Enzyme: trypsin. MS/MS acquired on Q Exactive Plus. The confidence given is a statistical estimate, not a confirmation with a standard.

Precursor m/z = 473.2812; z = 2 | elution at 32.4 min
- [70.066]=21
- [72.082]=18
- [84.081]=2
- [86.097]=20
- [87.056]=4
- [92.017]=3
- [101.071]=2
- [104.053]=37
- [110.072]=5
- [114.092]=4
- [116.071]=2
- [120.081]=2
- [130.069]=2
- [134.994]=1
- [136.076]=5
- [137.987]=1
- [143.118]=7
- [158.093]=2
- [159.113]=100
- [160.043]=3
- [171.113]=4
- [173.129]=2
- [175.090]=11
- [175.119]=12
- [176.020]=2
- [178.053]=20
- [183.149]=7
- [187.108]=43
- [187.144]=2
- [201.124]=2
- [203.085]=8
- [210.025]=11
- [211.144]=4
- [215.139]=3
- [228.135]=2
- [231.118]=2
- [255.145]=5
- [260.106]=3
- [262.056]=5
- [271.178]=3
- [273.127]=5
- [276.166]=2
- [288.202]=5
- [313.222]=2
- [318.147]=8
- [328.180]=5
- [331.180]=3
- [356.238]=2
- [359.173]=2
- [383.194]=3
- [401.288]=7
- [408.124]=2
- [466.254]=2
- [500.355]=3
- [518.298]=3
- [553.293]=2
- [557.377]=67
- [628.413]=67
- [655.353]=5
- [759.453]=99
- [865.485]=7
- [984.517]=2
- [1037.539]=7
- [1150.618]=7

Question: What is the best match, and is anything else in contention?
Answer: SVMAGVIIR (near certain)

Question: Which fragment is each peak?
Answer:
72.082 → imm V
86.097 → imm L/I
104.053 → imm M
158.093 → y1-NH3
159.113 → a2
175.090 → internal-MA-CO
175.119 → y1
187.108 → b2
203.085 → internal-MA
228.135 → internal-AGV
260.106 → internal-MAG
271.178 → y2-NH3
288.202 → y2
318.147 → b3
359.173 → internal-VMAG
401.288 → y3
500.355 → y4
557.377 → y5
628.413 → y6
759.453 → y7

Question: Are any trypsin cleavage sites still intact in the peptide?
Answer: Missed cleavages: none.